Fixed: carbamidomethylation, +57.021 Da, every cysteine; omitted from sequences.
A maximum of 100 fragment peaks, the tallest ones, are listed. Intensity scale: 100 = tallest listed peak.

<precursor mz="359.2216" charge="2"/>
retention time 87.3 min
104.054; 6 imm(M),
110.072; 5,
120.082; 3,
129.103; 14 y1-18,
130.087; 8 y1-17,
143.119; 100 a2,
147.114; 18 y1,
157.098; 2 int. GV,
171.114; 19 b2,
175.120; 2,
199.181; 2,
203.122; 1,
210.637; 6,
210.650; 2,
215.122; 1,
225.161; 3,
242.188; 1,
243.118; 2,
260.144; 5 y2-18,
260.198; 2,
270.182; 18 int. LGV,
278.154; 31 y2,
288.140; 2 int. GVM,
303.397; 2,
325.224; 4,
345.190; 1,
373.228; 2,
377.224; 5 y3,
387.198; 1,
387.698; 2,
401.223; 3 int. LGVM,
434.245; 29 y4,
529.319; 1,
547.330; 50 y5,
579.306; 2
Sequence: GILGVMK
Estimated probability: 0.99
Mods: none
Formula: C32H60N8O8S
Precursor error: +4.4 ppm
Explained intensity: 87%
Cleavages seen: 5 of 6
Order not fixed by the main ion series: G1-I2

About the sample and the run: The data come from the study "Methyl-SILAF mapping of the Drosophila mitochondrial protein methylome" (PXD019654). The origin of the sample is Drosophila melanogaster. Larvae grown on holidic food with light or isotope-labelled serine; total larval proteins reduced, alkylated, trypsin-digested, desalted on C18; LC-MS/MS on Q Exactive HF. The digestion used trypsin. These are HCD spectra.